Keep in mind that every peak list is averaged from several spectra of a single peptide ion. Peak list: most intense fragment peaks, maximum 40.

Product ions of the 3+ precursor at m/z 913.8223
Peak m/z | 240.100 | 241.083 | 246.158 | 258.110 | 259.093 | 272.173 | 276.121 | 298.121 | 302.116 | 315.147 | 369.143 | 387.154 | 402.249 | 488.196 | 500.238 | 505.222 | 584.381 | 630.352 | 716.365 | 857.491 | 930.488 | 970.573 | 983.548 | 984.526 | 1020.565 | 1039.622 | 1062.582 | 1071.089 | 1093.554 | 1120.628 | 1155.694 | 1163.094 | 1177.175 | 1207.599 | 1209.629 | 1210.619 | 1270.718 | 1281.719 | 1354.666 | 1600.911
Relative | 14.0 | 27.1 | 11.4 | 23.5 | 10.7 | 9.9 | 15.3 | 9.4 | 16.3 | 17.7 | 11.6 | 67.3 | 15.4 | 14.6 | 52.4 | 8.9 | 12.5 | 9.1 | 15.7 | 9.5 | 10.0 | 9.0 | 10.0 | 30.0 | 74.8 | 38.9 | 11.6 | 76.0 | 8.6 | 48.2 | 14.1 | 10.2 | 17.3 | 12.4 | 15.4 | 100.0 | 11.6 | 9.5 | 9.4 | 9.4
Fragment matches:
- y3, 402.249
- y7, 857.491
- y8, 970.573
- y10, 1155.694
- y11, 1270.718
- y14, 1600.911
- y18^2, 1020.565
- y19^2, 1071.089
- y20^2, 1120.628
- y21^2, 1177.175
- b2, 259.093
- b3, 387.154
- b4, 500.238
- y19-17^2, 1062.582
- b2-18, 241.083
- b3-18, 369.143
- int EQ-18, 240.100
- int EQ, 258.110
Best candidate: [Acetyl]-SEQLVTPENVTTKDGKINLLDLNR - 99%
Mods: acetylation on the N-terminus
Calculated mass: 2738.4450 Da
Bonds covered: 11 of 23
Source protein: Dual-specificity RNA methyltransferase RlmN (rlmN, P36979)
Position in protein: 2-25

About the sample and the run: The biological material was derived from Escherichia coli. MS2 fragmentation method: HCD.